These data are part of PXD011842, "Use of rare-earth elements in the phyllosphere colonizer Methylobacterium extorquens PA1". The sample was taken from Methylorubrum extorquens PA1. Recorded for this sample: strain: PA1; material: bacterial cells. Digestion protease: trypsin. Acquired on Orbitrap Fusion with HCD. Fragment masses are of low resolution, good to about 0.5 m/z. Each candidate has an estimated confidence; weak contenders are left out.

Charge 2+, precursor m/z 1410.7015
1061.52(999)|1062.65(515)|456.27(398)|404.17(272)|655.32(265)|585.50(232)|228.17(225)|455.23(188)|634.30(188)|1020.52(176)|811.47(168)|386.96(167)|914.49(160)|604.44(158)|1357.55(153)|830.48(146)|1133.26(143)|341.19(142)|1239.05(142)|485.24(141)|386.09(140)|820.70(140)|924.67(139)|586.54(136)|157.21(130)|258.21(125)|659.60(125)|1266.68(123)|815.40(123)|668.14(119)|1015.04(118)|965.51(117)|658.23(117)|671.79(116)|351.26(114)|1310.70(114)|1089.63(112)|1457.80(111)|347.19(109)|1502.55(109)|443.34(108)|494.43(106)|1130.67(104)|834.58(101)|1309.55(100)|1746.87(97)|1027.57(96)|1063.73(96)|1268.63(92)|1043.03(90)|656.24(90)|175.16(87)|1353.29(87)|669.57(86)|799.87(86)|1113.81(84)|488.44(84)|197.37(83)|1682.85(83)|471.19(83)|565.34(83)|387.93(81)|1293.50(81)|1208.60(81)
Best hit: [+43.0058]-LALNTDGTLEGLQAATFPGSSETVQEK (tentative)
Measured neutral mass: 2819.388 Da
Fragment annotation: y3+ at 404.17, y5+ at 604.44, y10+ at 1061.52, y11+ at 1208.60, y12+ at 1309.55, y22++ at 1133.26, b1+ at 157.21, b2+ at 228.17, b3+ at 341.19, b4+ at 455.23, y2-H2O+ at 258.21, y4-H2O+ at 485.24, b8-H2O+ at 811.47, b9-H2O+ at 924.67, a9+ at 914.49, y10+ iso1 at 1062.65